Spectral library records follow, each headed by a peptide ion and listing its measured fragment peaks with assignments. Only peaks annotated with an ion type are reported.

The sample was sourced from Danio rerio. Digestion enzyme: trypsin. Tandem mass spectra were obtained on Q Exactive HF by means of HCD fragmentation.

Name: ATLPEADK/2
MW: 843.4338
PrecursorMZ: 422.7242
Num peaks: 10
145.097 19 a2
147.113 47 y1
173.093 14 b2
268.166 11 b3-H2O
280.140 14 y5 2+
333.175 13 y3
413.165 17 internal PEAD
462.215 11 y4
559.271 100 y5
672.353 39 y6
Posterior probability: 0.99

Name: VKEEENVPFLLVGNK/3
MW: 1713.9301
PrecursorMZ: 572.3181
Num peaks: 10
318.176 32 y3
417.245 23 y4
444.271 44 y8 2+
471.298 33 internal PFLL
530.326 38 y5
643.420 28 y6
729.341 30 b6
790.480 27 y7
828.399 41 b7
887.531 100 y8
Posterior probability: 0.99

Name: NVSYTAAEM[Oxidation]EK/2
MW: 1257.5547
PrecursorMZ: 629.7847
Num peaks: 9
186.124 100 a2
214.118 44 b2
283.142 8 b3-H2O
623.267 14 y5
694.302 13 y6
795.348 19 y7
958.408 19 y8
981.450 35 y9-CH4SO
1045.452 54 y9
Posterior probability: 0.99